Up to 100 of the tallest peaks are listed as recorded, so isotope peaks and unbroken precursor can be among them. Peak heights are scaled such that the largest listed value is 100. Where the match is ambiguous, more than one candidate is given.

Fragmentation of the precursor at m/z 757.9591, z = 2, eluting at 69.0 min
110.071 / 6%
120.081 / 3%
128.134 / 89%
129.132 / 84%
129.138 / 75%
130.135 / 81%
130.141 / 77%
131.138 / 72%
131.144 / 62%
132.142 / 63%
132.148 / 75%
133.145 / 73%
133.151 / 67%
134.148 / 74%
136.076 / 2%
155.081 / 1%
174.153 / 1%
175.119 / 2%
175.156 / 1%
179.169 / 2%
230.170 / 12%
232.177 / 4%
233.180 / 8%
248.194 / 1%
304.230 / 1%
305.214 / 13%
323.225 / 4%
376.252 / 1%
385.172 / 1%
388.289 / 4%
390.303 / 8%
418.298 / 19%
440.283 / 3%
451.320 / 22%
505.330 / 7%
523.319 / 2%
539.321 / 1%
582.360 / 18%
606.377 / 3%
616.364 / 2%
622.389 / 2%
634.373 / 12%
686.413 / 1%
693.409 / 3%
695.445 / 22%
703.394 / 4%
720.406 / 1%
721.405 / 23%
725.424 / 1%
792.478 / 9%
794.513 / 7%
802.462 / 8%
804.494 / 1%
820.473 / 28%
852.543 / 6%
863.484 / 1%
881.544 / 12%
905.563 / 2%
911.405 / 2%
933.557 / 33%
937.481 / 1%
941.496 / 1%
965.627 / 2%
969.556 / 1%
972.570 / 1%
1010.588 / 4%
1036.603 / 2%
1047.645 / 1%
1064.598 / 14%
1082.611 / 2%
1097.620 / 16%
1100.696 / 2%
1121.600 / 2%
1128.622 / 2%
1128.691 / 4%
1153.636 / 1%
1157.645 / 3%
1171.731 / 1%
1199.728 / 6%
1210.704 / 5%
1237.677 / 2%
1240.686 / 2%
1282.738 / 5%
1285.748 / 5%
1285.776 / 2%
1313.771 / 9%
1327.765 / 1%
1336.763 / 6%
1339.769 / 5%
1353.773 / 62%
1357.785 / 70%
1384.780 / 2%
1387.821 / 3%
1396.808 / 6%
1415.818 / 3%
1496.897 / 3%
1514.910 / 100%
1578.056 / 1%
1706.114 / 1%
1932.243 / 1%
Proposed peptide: (+304.21)-LSESVLMK(+304.21)
Estimated confidence: near certain
Modifications: a TMTpro tag on the N-terminus and a TMTpro tag on K8 | Mass error: +0.1 ppm | Share of listed intensity explained: 81% | Observed mass: 1513.904 Da
Annotation:
128.134  tag reporter
129.132  tag reporter
129.138  tag reporter
130.135  tag reporter
130.141  tag reporter
131.138  tag reporter
131.144  tag reporter
132.142  tag reporter
132.148  tag reporter
133.145  tag reporter
133.151  tag reporter
134.148  tag reporter
305.214  whole tag
390.303  a1
418.298  b1
451.320  y1
505.330  b2
582.360  y2
606.377  a3
616.364  b3-H2O
634.373  b3
693.409  a4
695.445  y3
703.394  b4-H2O
721.405  b4
792.478  a5
794.513  y4
802.462  b5-H2O
820.473  b5
881.544  y5
905.563  a6
933.557  b6
1010.588  y6
1036.603  a7
1064.598  b7
1097.620  y7
1514.910  prec

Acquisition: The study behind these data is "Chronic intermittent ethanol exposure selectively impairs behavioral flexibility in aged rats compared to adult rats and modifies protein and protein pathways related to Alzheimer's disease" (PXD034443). Source organism: Rattus norvegicus. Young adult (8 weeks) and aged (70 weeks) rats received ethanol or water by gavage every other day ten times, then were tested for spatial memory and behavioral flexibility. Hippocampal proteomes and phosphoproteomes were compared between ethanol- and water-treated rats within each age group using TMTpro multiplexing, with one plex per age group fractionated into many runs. Sample conditions: material: hippocampus; time: aged (70 weeks old at start); tmt mix: ethanol gavage and water gavage rats; fraction: 11. The digesting enzyme was trypsin. The spectra were recorded on Q Exactive HF.